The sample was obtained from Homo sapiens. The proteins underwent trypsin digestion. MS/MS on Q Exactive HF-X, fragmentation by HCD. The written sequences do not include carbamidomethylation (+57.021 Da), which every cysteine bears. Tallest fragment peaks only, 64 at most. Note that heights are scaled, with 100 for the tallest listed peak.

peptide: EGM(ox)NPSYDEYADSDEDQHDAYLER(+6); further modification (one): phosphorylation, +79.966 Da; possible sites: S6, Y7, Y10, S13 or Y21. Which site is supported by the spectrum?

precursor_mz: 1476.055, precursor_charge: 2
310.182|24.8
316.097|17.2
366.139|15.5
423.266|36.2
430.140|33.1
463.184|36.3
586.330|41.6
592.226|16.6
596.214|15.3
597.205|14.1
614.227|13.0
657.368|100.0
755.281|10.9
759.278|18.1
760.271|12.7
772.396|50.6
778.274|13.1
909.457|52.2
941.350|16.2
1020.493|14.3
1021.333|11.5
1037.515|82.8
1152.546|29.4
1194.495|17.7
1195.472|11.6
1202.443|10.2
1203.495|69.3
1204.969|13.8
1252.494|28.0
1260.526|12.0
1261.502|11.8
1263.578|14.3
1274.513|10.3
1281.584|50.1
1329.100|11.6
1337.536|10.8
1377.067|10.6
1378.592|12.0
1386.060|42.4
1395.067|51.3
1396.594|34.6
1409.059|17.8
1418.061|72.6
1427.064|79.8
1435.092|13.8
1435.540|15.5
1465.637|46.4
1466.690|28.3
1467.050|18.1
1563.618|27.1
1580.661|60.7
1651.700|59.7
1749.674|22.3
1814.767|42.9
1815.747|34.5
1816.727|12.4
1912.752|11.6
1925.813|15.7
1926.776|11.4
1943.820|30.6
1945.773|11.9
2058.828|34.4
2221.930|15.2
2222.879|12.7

The site turns out to be S13: EGM(ox)NPSYDEYADS(ph)DEDQHDAYLER(+6). ion(s): b10 at 1202.443, y12 at 1563.618 and y14 at 1749.674 | fits: S13 | does not fit: Y10. A modification at S13 accounts for y12 at 1563.618, y14 at 1749.674 and y15 at 1912.752, whereas one at Y7 does not. Looking at y12 at 1563.618, y14 at 1749.674 and y15 at 1912.752, the match is with S13, not with S6.

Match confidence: 99%
Peak identities:
- y2, 310.18
- y3, 423.27
- y4, 586.33
- y5, 657.37
- y6, 772.40
- y7, 909.46
- y8, 1037.52
- y9, 1152.55
- y10, 1281.58
- y11, 1396.59
- y12, 1563.62
- y14, 1749.67
- y15, 1912.75
- y20²⁺, 1252.49
- b10, 1202.44
- y8-NH3, 1020.49
- y10-H2O, 1263.58
- y11-H2O, 1378.59
- y12-H3PO4, 1465.64
- y13-H3PO4, 1580.66
- y14-H3PO4, 1651.70
- y15-H3PO4, 1814.77
- y16-H3PO4, 1943.82
- y17-H3PO4, 2058.83
- y18-H3PO4, 2221.93
- y20-H3PO4²⁺, 1203.50
- y21-H3PO4²⁺, 1260.53
- b3-H2O, 316.10
- b4-H2O, 430.14
- b6-H2O, 614.23
- b7-NH3, 778.27
- prec-H3PO4²⁺, 1427.06
- prec-H2O²⁺, 1467.05
- internal PSYD, 463.18
- internal PSYDE, 592.23